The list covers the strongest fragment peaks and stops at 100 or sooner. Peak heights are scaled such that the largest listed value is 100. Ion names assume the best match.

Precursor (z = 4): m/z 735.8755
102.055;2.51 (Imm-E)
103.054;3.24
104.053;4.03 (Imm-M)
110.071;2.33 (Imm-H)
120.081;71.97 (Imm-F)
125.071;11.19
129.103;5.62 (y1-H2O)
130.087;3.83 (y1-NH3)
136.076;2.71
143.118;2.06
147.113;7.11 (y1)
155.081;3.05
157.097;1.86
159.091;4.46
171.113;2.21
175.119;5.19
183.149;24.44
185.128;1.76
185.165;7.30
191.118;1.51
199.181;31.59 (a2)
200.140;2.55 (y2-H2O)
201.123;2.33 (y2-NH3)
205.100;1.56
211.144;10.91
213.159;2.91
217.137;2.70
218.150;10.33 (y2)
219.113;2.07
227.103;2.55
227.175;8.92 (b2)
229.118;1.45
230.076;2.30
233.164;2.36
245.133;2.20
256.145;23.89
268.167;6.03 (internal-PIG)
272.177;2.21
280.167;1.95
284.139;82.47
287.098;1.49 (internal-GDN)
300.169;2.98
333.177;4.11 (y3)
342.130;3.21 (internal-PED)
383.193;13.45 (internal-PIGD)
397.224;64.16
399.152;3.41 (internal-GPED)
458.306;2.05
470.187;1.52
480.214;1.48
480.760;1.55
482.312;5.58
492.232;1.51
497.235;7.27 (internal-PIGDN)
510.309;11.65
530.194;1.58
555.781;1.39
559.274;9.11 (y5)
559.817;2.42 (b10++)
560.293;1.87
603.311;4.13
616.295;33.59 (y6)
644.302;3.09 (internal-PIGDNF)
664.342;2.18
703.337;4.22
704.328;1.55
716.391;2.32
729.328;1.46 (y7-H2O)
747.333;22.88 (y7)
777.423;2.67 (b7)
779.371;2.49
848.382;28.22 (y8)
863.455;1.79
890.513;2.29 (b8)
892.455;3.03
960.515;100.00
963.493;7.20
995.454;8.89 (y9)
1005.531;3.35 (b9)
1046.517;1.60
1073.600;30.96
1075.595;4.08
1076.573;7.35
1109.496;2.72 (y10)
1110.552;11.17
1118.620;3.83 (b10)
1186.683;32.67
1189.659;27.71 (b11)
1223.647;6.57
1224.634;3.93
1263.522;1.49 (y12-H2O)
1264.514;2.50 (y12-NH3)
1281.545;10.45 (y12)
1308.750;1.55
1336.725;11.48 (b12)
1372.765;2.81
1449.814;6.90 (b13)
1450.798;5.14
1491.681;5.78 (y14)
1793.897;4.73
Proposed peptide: LIGELNHIDLAFLPIGDNFTMGPEDAK (prob. 99%)
Modifications: none; Elemental formula: C133H206N32O41S; Intensity explained: 41%; From protein: UPF0173 metal-dependent hydrolase YtkL (ytkL, Q795U4); Species: Bacillus subtilis; Residues whose order the peaks leave open: G3-H7, P14-I15, G16-D17, P23-E24

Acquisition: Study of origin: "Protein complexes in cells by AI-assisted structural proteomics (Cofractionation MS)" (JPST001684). Sample origin: Bacillus subtilis subsp. subtilis str. 168. The study maps protein–protein interactions in Bacillus subtilis by combining in-cell crosslinking MS, co-fractionation MS and AlphaFold-Multimer structure prediction. In this co-fractionation dataset, lysates of cells crosslinked in vivo with DSSO and of untreated cells (three replicates each) were separated by size exclusion chromatography and fractions analysed by label-free LC-MS/MS to compare co-elution profiles. Sample conditions: strain: 168. The peptides come from proteins digested with trypsin. Instrument used: Q Exactive.